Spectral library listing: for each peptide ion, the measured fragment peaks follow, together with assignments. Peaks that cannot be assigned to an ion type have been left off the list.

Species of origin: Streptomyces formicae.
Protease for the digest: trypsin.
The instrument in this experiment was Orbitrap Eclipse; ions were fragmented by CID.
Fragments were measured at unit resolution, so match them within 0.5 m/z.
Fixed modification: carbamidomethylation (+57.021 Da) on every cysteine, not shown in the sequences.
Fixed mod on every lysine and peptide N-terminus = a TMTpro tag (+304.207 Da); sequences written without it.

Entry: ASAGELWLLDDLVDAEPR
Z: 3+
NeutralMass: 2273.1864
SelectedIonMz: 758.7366
mz_values: [272.2, 376.3, 401.3, 472.3, 510.4, 566.9, 587.3, 588.3, 623.5, 628.5, 686.3, 687.4, 692.4, 720.5, 738.4, 795.0, 799.4, 833.5, 834.5, 844.5, 902.0, 914.5, 937.5, 1001.6, 1002.0, 1019.6, 1020.6, 1029.5, 1030.5, 1132.7, 1142.6, 1245.8]
intensity_values: [373, 56, 271, 101, 284, 530, 473, 80, 353, 999, 278, 66, 52, 97, 177, 465, 61, 266, 64, 884, 109, 92, 521, 58, 273, 212, 68, 199, 62, 126, 135, 105]
assignment: ["y(2)", "b(1)", "y(3)", "y(4)", "b(7)++", "b(8)++", "y(5)", "y(5) isotope", "b(9)++", "y(11)++", "y(6)", "y(6) isotope", "a(5)", "b(5)", "b(11)++", "b(12)++", "y(7)", "b(6)", "b(6) isotope", "b(13)++", "b(14)++", "y(8)", "b(15)++", "b(7)-H2O", "b(16)++", "b(7)", "b(7) isotope", "y(9)", "y(9) isotope", "b(8)", "y(10)", "b(9)"]
Reliability: very high, 99%

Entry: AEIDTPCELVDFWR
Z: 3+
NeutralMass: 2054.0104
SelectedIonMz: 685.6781
mz_values: [361.2, 490.3, 505.3, 508.3, 509.3, 601.8, 611.4, 618.4, 623.3, 624.3, 661.8, 667.5, 710.4, 716.9, 722.4, 723.4, 733.4, 734.3, 834.5, 835.5, 836.5, 847.9, 940.9, 964.5, 1124.6, 1221.6, 1222.5]
intensity_values: [152, 63, 62, 146, 40, 135, 999, 85, 401, 84, 100, 476, 71, 270, 275, 91, 135, 37, 581, 259, 48, 99, 168, 60, 58, 92, 39]
assignment: ["y(2)", "y(3)-H2O", "b(2)", "y(3)", "y(3) isotope", "b(8)-H2O++", "y(9)++", "b(3)", "y(4)", "y(4) isotope", "y(10)++", "b(9)++", "y(11)-H2O++", "b(10)++", "y(5)", "y(5) isotope", "b(4)", "b(4) isotope", "b(5)", "y(6)", "y(6) isotope", "b(12)++", "b(13)++", "y(7)", "y(8)", "y(9)", "y(9) isotope"]
Reliability: very high, 99%

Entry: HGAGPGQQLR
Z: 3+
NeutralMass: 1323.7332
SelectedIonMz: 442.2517
mz_values: [175.1, 221.7, 250.1, 285.6, 314.2, 349.7, 378.2, 382.2, 391.4, 398.3, 416.3, 436.6, 519.2, 544.3, 570.3, 601.3, 627.4, 628.3, 698.4, 755.4, 756.4]
intensity_values: [86, 243, 486, 445, 491, 808, 999, 93, 130, 276, 321, 333, 68, 117, 288, 173, 332, 70, 301, 387, 111]
assignment: ["y(1)", "b(1)++", "b(2)++", "b(3)++", "b(4)++", "y(6)++", "y(7)++", "b(6)-H2O++", "b(6)++", "y(3)-H2O", "y(3)", "precursor-H2O+++", "b(8)++", "y(4)", "b(3)", "y(5)", "b(4)", "b(4) isotope", "y(6)", "y(7)", "y(7) isotope"]
Reliability: very high, 99%